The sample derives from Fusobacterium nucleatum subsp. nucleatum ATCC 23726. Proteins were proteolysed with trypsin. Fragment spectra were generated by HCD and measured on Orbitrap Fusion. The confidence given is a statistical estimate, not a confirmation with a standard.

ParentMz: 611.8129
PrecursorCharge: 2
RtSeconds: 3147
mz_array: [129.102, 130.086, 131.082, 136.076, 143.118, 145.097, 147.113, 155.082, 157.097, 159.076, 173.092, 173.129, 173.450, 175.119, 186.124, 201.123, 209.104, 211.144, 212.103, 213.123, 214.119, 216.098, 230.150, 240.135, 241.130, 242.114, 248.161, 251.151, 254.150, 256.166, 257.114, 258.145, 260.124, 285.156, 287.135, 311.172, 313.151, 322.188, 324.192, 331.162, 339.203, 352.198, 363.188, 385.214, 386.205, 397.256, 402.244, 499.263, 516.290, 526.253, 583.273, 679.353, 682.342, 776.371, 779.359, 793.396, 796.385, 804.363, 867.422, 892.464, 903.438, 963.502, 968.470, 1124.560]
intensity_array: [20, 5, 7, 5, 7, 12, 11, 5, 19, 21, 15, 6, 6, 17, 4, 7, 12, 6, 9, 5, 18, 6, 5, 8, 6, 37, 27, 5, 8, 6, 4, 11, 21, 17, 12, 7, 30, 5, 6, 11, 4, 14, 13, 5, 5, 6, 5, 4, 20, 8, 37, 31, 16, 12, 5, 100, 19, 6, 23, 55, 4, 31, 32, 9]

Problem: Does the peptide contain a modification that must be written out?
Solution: No, there is none to report.

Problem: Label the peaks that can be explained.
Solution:
- y1 +R, 175.119
- y3 +NL, 402.244
- y4 +N, 516.290
- y5 +Y, 679.353
- y6 +N, 793.396
- y7 +V, 892.464
- y8 +A, 963.502
- b2 +TG, 159.076
- b3 +T, 260.124
- b4 +A, 331.162
- y4-NH3, 499.263
- y6-NH3, 776.371
- b3-H2O, 242.114
- b4-H2O, 313.151
- a2, 131.082
- internal TA-CO, 145.097
- internal TA-H2O, 155.082
- internal TA, 173.092
- internal VN-CO, 186.124
- internal VN, 214.119
- internal AVN, 285.156
- internal TAVN, 386.205
- Y immonium, 136.076

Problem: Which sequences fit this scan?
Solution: TGTAVNYNNLR
ID confidence: firm
Likely also present: VGVTANVGYDTK, 2+, precursor 612.32. Ions: y1 147.113, b2 157.097, y2 248.161, b3 256.166, y3 363.188, y4 526.253, y5 583.273, y6 682.342, y7 796.385, y8 867.422, y9 968.470, y11 1124.560